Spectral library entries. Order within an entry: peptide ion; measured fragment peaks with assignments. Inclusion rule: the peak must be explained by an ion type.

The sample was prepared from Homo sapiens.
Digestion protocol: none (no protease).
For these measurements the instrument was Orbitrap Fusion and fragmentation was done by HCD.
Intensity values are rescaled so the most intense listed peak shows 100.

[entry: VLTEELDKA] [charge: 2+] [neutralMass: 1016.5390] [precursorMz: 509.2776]
|| peak_mz || Rel. Int. || Annotation ||
|| 84.044 || 5 || imm(E-H2O) ||
|| 84.081 || 12 || imm(K-NH3) ||
|| 86.096 || 64 || imm(L/I) ||
|| 102.055 || 6 || imm(E) ||
|| 185.165 || 74 || a2 ||
|| 201.124 || 5 || y2-NH3 ||
|| 203.103 || 16 || int(TE-CO) ||
|| 213.160 || 45 || b2 ||
|| 215.139 || 5 || int(LT) ||
|| 218.150 || 16 || y2 ||
|| 231.098 || 21 || int(TE) ||
|| 244.130 || 10 || int(DK) ||
|| 314.208 || 5 || b3 ||
|| 333.177 || 12 || y3 ||
|| 360.141 || 16 || int(TEE) ||
|| 403.202 || 5 || y7 2+ ||
|| 446.262 || 8 || y4 ||
|| 450.739 || 6 || y8-H2O 2+ ||
|| 464.754 || 11 || b8 2+ ||
|| 473.225 || 4 || int(LTEE) ||
|| 500.273 || 54 || parent-H2O 2+ ||
|| 575.305 || 12 || y5 ||
|| 704.347 || 12 || y6 ||
|| 800.407 || 5 || b7 ||
|| 805.395 || 100 || y7 ||
|| 900.468 || 5 || y8-H2O ||
|| 918.479 || 14 || y8 ||
Match probability: 99%

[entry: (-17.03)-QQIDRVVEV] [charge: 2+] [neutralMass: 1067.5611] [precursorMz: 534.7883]
|| peak_mz || Rel. Int. || Annotation ||
|| 84.045 || 15 || a1 ||
|| 86.097 || 41 || imm(L/I) ||
|| 102.056 || 9 || imm(E) ||
|| 118.087 || 33 || y1 ||
|| 229.121 || 55 || y2-H2O ||
|| 240.100 || 15 || b2 ||
|| 247.131 || 22 || y2 ||
|| 411.732 || 10 || b7 2+ ||
|| 476.254 || 15 || b8 2+ ||
|| 624.317 || 32 || b5 ||
|| 695.391 || 15 || a6 ||
|| 716.402 || 14 || y6 ||
|| 723.387 || 37 || b6 ||
|| 794.461 || 24 || a7 ||
|| 822.456 || 100 || b7 ||
|| 829.488 || 8 || y7 ||
|| 923.505 || 9 || a8 ||
|| 951.500 || 63 || b8 ||
Match probability: 99%